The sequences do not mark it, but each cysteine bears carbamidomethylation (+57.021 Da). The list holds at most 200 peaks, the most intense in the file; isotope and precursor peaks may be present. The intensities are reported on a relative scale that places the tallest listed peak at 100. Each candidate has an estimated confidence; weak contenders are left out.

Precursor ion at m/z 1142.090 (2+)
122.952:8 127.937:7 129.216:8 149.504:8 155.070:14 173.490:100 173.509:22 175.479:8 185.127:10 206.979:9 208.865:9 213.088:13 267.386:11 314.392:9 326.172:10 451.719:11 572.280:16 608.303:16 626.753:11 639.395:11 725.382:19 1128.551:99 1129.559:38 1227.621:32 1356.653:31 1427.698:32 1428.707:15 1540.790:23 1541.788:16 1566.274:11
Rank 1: ETLAQTVLAEVPTQMVSYFR, probability 90%
Mods: none
Elemental formula: C102H163N25O32S
Monoisotopic mass: 2282.1617 Da
Intensity explained: 56%
Backbone bonds with an ion: 6 of 19
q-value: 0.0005
Protein match: Copine-1 (Cpne1, Q8C166)
Species: Mus musculus
Measured neutral mass: 2282.165 Da
Order not shown by the fragments: E1-V7, P12-V16, S17-R20
Fragment matches:
- y4, 572.280
- y9, 1128.551
- y10, 1227.621
- y11, 1356.653
- y12, 1427.698
- y13, 1540.790
- b2-18, 213.088
- b3-18, 326.172
- b7-18, 725.382
- int LA, 185.127
- y9 isotope, 1129.559
- y12 isotope, 1428.707
- y13 isotope, 1541.788

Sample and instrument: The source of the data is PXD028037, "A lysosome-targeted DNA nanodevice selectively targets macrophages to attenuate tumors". Species sampled: Mus musculus. The digest was prepared with trypsin. Acquired on Orbitrap Fusion Lumos with HCD.